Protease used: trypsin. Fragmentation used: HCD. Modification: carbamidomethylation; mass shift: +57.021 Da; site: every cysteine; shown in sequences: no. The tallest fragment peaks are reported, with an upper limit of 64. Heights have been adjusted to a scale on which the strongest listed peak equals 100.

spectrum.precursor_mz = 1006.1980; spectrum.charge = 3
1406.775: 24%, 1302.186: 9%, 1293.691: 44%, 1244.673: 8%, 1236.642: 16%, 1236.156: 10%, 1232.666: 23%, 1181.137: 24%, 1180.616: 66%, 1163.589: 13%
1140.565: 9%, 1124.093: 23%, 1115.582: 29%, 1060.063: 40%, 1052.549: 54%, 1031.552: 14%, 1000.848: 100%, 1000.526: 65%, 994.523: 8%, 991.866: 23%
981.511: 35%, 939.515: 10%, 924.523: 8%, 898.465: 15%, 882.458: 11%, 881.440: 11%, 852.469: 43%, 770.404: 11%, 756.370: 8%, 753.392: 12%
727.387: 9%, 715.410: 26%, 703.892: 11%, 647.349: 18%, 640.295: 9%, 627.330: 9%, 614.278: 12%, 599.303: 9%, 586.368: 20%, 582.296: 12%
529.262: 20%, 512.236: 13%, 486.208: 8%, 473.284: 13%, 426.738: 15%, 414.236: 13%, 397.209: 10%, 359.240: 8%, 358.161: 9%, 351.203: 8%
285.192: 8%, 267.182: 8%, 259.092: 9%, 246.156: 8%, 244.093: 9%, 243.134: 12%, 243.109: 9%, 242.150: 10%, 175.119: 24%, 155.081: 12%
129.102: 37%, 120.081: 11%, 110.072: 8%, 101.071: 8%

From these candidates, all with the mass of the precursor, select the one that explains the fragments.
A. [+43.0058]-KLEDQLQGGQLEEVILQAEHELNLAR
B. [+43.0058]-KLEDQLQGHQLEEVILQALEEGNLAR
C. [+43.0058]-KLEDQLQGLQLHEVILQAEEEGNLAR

Option A. A count of matched b and y ions gives 28 for A, 15 for B and 15 for C.

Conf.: confident, 99%
Assigned peaks: 1180.616 y10, 1000.526 p-NH3(3+), 1052.549 y9, 1293.691 y11, 852.469 y7, 1060.063 y19(2+), 981.511 y8, 1115.582 y20-NH3(2+), 715.410 y6, 1406.775 y12, 175.119 y1, 1124.093 y20(2+), 586.368 y5, 529.262 b4, 647.349 y11(2+), 426.738 y7(2+), 898.465 b7, 1031.552 y18(2+), 512.236 b4-NH3, 473.284 y4, 1163.589 y10-NH3, 414.236 b3, 243.134 int LE, 582.296 y10-NH3(2+), 881.440 b7-NH3, 703.892 y12(2+), 770.404 b6, 397.209 b3-NH3, 1236.156 y22-NH3(2+), 242.150 int QL, 243.109 int QGG, 1302.186 y23(2+), 244.093 int DQ, 259.092 int EE, 627.330 b11(2+), 1140.565 b10, 640.295 b5-NH3, 358.161 int LED, 110.072 immonium H, 285.192 b2, 994.523 y17-NH3(2+), 101.071 immonium Q, 756.370 b13(2+), 359.240 y3, 246.156 y2, 1244.673 y22(2+), 267.182 b2-H2O